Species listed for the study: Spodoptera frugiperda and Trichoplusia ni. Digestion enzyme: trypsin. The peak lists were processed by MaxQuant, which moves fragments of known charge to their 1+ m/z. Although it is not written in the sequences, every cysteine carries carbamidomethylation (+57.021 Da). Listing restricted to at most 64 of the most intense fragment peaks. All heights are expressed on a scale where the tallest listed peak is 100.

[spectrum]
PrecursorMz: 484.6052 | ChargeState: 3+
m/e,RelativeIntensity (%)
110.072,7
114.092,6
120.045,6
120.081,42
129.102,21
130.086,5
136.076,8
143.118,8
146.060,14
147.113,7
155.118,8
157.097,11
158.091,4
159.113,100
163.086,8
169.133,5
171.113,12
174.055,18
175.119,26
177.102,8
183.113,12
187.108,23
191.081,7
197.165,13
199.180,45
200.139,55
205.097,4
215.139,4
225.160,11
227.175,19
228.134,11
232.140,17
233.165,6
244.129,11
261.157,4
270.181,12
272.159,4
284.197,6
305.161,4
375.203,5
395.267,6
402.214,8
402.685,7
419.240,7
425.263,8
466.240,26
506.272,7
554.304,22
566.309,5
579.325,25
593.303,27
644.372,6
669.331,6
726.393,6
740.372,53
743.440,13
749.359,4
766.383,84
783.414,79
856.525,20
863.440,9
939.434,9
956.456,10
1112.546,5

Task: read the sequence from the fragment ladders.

Neutral precursor mass: 1450.794 Da, from m/z 484.6052 at charge 3+.

y-ion series, C-terminus onward, starting at 19.018 (water plus a proton):
y1 175.119: +156.101 = R
y3 425.263: +250.144 = possibly H + L/I (order not shown)
y4 554.304: +129.041 = E
y5 669.331: +115.027 = D
y6 766.383: +97.052 = P
y7 956.456: +190.073 = W(+3.99)
y ion 1112.546: +156.090 = possibly R, or G + V (order not shown)
From the final y ion to the full peptide (MH+): 339.26 = a gap (residues unknown)

From these steps alone: (339.26 Da)(156.090 Da)W(+3.99)PDE(250.144 Da)R.

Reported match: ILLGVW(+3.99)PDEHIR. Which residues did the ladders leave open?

Gap 339.26 -> ILL (339.252)
Gap 156.090 -> GV (156.090)
Gap 250.144 -> HI (250.143)
The peptide's calculated mass is 1450.793 Da.

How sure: fairly high
Peak labels: 766.38 = y6; 199.18 = a2; 175.12 = y1; 554.30 = y4; 227.18 = b2; 270.18 = int. LGV; 956.46 = y7; 939.43 = y7-NH3; 425.26 = y3; 110.07 = immonium H; 669.33 = y5; 284.20 = int. LLG; 1112.55 = y9; 749.36 = y6-NH3; 158.09 = y1-NH3